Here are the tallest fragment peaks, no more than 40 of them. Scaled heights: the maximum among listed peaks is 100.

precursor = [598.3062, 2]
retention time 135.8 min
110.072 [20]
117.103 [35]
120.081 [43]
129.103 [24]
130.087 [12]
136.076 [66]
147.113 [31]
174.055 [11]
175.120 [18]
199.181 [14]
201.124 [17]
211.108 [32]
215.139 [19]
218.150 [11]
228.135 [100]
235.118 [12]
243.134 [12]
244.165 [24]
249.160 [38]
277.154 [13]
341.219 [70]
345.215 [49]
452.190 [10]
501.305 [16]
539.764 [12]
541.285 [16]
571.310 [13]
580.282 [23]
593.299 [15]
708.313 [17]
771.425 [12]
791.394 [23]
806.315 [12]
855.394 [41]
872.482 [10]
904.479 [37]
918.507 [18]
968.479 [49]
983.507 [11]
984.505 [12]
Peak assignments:
  147.11 y_1 +K
  218.15 y_2 +A
  593.30 y_5 +LM(+15.99)D
  855.39 y_7 +FD
  968.48 y_8 +I
  228.14 b_2 +VQ
  341.22 b_3 +I
  129.10 y_1-H2O
  130.09 y_1-NH3
  201.12 y_2-NH3
  791.39 y_7-CH4SO
  904.48 y_8-CH4SO
  539.76 y_9-H2O^2
  211.11 b_2-NH3
  120.08 F immonium
Candidate: VQIFDLM(+15.99)DAK (confidence 0.99)
Modifications: oxidation on M7; Chemical formula: C53H86N12O17S; Calculated monoisotopic mass: 1194.5955 Da; Precursor mass error: +2.0 ppm; Cleavages seen: 5 of 9

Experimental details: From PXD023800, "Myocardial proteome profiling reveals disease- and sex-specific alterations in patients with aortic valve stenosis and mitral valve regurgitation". Origin (species): Homo sapiens. Conditions of this sample: run type: pooled QC; method: Q Exactive HF-X, label-free data-dependent acquisition, unfractionated. The digestion used trypsin. Fragmentation was done with HCD.